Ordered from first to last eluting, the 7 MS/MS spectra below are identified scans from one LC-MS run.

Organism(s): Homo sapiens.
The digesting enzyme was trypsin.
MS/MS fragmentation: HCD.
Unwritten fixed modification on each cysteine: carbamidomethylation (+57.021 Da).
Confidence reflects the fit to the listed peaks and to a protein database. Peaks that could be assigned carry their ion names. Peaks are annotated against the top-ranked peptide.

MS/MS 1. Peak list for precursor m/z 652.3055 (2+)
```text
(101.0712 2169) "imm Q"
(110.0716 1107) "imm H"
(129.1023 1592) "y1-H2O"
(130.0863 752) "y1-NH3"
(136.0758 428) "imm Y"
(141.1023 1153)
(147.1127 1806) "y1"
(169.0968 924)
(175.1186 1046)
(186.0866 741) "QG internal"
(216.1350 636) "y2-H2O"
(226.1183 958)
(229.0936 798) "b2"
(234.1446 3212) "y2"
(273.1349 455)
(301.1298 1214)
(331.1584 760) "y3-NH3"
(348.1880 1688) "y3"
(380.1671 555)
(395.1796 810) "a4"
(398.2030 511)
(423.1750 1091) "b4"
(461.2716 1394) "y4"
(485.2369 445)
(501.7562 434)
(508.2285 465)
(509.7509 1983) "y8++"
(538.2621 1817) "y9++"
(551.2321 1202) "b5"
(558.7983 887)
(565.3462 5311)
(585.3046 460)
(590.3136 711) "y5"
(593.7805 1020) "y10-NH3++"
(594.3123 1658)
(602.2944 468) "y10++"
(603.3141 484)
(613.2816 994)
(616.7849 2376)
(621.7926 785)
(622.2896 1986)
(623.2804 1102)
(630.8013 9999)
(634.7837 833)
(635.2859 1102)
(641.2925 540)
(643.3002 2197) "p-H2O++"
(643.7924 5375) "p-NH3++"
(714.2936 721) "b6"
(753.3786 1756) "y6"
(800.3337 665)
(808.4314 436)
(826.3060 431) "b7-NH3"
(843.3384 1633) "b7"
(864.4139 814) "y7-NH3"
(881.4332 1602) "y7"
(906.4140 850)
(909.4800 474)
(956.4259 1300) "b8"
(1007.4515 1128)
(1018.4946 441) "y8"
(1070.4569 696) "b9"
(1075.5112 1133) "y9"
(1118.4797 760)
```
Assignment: [Carbamyl]-GQGHQYELNSK
Match confidence: 0.99
Theoretical neutral mass: 1302.5953 Da | Observed mass: 1302.596 Da

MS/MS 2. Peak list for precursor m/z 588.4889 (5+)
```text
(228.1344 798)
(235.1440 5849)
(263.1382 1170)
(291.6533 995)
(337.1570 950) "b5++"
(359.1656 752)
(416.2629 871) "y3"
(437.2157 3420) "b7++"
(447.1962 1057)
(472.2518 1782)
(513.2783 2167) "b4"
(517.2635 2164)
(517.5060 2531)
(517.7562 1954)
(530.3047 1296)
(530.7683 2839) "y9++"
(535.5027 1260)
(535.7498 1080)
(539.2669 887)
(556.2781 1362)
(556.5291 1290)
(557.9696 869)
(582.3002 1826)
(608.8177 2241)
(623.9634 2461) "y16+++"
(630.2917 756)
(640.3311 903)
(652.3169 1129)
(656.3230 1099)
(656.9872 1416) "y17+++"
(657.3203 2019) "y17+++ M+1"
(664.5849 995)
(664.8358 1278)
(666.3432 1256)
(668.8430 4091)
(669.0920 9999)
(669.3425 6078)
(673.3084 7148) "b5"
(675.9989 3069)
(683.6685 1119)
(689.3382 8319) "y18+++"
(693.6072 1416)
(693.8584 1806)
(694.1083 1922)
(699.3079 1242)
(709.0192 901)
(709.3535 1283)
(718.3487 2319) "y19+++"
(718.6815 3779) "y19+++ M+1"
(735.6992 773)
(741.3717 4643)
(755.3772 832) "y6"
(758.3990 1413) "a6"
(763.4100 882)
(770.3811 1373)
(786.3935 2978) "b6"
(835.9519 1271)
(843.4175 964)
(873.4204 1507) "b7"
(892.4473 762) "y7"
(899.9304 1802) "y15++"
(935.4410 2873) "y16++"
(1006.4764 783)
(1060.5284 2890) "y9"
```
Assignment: RLNECISPVANEMNHLPAHSHDLQR
Match confidence: 0.90
Theoretical neutral mass: 2937.4086 Da | Observed mass: 2937.408 Da

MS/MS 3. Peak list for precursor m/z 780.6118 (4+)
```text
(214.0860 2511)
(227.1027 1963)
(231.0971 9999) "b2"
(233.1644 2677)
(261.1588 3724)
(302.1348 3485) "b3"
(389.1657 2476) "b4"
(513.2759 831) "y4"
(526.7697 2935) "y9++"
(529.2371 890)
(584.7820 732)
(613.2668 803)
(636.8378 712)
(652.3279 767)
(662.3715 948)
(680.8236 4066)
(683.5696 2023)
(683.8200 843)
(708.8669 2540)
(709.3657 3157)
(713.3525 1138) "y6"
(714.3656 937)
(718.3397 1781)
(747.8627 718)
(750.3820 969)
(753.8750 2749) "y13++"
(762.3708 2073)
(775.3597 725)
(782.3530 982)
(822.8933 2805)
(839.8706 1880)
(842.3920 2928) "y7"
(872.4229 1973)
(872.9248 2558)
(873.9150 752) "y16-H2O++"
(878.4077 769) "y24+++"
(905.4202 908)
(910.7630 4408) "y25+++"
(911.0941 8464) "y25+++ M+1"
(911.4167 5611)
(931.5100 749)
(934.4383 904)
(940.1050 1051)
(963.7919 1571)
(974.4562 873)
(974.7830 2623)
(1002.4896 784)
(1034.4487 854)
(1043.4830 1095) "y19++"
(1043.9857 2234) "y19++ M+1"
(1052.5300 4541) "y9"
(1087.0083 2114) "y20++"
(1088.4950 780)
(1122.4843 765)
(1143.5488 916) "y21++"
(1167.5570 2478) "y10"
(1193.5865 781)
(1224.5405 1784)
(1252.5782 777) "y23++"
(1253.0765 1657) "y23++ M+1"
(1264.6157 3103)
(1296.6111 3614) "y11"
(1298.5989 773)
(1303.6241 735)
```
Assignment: TEASPESMLSPSHGSNPIEDPLEAETQHK as its M+1 isotope
Match confidence: 0.90
Theoretical neutral mass: 3117.4197 Da | Observed mass: 3118.418 Da (M+1 peak)

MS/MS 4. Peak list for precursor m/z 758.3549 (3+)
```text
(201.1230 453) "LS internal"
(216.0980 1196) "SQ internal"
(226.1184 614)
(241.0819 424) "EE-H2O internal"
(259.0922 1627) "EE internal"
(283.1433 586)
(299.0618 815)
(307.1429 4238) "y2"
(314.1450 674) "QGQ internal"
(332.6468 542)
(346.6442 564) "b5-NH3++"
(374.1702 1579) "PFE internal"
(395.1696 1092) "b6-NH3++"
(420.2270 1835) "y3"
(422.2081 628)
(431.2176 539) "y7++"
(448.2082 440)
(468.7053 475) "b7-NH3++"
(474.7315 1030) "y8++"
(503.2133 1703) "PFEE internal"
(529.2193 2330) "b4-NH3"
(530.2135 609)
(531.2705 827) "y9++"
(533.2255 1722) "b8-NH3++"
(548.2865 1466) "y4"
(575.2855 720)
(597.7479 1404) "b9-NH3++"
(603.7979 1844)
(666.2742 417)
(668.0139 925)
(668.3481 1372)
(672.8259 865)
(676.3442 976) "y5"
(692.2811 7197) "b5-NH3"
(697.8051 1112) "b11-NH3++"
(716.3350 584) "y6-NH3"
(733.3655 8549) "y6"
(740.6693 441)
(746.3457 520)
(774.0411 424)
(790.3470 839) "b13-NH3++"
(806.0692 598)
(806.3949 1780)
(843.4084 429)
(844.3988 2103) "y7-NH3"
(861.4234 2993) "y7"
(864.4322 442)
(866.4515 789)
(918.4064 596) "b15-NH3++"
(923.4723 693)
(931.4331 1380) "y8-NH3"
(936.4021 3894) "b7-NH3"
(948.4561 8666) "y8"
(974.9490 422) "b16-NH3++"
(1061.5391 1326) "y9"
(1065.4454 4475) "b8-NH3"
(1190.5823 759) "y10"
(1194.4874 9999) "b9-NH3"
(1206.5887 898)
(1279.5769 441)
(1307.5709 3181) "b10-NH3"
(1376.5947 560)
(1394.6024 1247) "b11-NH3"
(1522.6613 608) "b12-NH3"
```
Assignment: CTQRYPFEELSQGQQLCK as its M+1 isotope
Match confidence: 0.90
Theoretical neutral mass: 2271.0412 Da | Observed mass: 2272.043 Da (M+1 peak)

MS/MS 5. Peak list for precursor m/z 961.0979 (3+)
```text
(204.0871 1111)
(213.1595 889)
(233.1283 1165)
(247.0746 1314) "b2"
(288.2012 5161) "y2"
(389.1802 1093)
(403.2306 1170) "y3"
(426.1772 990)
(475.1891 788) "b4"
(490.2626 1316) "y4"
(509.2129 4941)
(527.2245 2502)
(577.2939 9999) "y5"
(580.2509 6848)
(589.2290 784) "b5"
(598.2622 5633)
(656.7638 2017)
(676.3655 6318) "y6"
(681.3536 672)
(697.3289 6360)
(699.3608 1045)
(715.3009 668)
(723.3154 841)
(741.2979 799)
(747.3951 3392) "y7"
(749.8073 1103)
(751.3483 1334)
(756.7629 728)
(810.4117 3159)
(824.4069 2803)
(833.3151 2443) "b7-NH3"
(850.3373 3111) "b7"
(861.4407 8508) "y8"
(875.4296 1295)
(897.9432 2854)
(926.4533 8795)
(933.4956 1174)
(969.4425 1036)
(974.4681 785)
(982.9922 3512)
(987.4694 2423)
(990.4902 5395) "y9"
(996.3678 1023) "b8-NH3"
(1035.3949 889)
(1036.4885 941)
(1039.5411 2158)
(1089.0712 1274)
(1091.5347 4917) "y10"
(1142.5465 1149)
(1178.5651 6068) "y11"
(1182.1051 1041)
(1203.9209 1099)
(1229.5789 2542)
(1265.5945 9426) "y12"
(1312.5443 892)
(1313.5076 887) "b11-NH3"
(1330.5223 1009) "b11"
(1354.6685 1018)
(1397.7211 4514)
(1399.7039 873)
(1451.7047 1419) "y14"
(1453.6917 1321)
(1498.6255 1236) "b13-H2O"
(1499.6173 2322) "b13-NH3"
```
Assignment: MDLDNNFYSTEVSVSSTENAVSSDLR as its M+1 isotope
Match confidence: 0.90
Theoretical neutral mass: 2879.2767 Da | Observed mass: 2880.272 Da (M+1 peak)

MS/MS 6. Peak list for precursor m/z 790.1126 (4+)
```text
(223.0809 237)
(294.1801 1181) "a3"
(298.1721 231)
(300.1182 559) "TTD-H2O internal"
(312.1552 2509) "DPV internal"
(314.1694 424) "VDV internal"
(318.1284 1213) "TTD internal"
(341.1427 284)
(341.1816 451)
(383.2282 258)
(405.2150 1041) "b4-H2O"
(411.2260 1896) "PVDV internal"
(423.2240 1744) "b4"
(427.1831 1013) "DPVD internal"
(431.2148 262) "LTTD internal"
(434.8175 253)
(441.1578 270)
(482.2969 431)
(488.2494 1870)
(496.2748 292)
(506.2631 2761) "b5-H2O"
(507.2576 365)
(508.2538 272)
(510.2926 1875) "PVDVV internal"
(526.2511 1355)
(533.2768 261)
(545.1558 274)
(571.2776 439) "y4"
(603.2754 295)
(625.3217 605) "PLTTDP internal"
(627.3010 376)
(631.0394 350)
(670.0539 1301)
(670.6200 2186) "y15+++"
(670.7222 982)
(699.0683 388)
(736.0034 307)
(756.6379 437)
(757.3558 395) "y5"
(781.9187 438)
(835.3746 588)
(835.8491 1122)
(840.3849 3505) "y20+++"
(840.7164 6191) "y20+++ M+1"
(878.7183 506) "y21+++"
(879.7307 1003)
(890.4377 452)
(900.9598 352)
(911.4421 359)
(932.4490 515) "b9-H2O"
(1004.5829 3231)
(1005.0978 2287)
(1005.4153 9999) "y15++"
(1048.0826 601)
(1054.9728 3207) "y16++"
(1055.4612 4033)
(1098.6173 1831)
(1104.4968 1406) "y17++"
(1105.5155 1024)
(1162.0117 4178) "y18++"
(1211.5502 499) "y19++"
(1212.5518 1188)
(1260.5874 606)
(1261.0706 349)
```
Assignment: [Gln->pyro-Glu]-QPLTTDPVDVVPQDGRNDFYCWVCHR
Match confidence: 0.90
Theoretical neutral mass: 3156.4182 Da | Observed mass: 3156.421 Da

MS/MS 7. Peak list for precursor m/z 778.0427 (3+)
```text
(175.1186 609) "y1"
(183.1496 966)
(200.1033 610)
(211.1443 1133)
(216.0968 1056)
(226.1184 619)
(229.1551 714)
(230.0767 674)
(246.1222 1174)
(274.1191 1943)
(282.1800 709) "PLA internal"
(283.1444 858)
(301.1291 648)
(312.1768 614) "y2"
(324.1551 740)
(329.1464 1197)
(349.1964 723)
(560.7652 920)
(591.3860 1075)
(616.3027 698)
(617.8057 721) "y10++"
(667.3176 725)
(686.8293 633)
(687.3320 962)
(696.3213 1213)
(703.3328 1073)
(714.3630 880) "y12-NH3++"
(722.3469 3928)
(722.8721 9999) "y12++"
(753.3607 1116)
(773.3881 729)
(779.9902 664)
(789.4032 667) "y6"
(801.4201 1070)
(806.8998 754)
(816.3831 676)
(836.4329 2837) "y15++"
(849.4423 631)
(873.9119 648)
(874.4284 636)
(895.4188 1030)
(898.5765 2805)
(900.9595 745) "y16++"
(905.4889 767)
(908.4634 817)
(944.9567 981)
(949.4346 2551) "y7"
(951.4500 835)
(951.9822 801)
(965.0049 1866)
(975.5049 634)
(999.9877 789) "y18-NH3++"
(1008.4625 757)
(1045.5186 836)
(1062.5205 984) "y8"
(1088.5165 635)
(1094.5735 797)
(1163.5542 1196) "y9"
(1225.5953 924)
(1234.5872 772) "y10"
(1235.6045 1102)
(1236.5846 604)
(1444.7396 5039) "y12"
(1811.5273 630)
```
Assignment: [Carbamyl]-SWNTEAGVPLATLCSNLYHR
Match confidence: 0.99
Theoretical neutral mass: 2331.1066 Da | Observed mass: 2331.106 Da